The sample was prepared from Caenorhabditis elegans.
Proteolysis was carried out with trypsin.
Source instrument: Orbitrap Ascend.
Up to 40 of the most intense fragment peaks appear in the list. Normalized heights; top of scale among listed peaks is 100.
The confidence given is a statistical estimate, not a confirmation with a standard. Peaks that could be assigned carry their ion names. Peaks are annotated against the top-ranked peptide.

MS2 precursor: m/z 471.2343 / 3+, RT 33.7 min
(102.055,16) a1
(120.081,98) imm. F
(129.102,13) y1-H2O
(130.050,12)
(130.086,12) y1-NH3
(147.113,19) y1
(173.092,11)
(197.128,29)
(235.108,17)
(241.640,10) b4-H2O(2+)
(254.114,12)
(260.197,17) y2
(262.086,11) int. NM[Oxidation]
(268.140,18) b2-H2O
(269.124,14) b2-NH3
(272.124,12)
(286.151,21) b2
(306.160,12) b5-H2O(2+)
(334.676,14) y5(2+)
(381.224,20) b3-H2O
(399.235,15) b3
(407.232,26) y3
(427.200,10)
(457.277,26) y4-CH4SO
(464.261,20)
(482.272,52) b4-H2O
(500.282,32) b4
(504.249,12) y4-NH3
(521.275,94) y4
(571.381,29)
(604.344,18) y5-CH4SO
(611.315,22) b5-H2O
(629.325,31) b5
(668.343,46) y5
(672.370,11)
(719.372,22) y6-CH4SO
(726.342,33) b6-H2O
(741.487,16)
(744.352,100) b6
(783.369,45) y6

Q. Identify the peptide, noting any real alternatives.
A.
#1 ERITEDFNM[Oxidation]LK: 99%

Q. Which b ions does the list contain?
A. b2, b3, b4, b5 and b6.